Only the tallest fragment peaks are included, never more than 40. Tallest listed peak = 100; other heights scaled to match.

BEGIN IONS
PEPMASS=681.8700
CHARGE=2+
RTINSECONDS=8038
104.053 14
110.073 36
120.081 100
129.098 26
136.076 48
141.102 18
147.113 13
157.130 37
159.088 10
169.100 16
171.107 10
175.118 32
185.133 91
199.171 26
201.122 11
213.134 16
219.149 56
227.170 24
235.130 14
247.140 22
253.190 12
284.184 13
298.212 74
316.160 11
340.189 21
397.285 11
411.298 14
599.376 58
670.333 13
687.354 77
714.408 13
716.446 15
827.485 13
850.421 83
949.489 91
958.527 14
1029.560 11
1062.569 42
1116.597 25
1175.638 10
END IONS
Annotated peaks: 147.113 y1 +K, 599.376 y5, 714.408 y6 +D, 827.485 y7 +I, 958.527 y8 +M, 1029.560 y9 +A, 1116.597 y10 +S, 247.140 b2 +VF, 219.149 a2, 340.189 int(PLE), 104.053 imm(M), 120.081 imm(F)
Leading candidate: VFSAMIDPLEIK
Est. probability: 0.99
Mods: none | Chemical formula: C63H103N13O18S | Backbone bonds with an ion: 7 of 11 | Species: Gallus gallus | Measured neutral mass: 1361.725 Da

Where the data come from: The specimen is from Gallus gallus. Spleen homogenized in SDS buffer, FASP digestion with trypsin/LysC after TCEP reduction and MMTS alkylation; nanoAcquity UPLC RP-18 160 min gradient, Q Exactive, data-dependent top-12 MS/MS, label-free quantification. Experimental condition: strain: specific-pathogen-free White Leghorn; material: spleen; time: 4 days post-infection. The proteins were cleaved with trypsin. Spectra from Q Exactive.